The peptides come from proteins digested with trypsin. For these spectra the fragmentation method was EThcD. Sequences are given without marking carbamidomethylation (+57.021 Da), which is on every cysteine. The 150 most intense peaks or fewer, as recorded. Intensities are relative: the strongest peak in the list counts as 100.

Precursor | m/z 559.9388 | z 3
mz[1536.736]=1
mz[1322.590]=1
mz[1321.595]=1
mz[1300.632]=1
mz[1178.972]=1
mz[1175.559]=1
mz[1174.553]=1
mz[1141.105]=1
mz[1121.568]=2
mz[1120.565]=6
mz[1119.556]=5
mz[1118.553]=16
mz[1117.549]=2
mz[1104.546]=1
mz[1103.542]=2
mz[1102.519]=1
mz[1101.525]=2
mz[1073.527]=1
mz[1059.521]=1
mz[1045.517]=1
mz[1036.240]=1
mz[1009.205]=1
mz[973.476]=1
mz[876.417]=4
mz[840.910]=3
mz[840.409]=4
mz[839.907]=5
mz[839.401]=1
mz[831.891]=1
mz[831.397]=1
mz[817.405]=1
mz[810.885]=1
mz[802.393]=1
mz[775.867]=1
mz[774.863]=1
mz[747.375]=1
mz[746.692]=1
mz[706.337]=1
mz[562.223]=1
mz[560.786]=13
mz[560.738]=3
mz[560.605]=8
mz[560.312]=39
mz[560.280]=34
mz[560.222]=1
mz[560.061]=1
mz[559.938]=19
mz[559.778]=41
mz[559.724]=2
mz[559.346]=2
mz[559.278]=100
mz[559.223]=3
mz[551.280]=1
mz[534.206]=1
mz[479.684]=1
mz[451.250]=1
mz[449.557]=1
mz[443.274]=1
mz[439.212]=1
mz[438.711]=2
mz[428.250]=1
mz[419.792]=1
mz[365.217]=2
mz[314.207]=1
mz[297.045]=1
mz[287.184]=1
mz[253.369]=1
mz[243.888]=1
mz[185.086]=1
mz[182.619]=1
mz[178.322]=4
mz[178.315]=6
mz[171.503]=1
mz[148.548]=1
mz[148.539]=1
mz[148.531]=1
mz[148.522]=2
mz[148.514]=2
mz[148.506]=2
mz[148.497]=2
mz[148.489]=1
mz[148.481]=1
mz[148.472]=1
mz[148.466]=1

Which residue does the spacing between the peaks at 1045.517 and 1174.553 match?
The peaks are 129.036 apart, matching glutamate (E) with residue mass 129.043.

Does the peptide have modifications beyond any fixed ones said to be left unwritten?
The answer is yes: oxidation on M12.

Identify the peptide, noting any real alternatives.
SHHNVGGLPEEM(+15.99)NLK
Confidence: confident, 99%

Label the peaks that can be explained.
438.711: y7(2+)
439.212: y7(2+) isotope
559.938: p(3+)
706.337: c7
774.863: c14(2+)
802.393: b8
839.401: p(2+)
876.417: y7
973.476: z8
1045.517: c10
1103.542: y10
1104.546: y10 isotope
1174.553: c11
1175.559: c11 isotope
1300.632: z12
1321.595: c12
1322.590: c12 isotope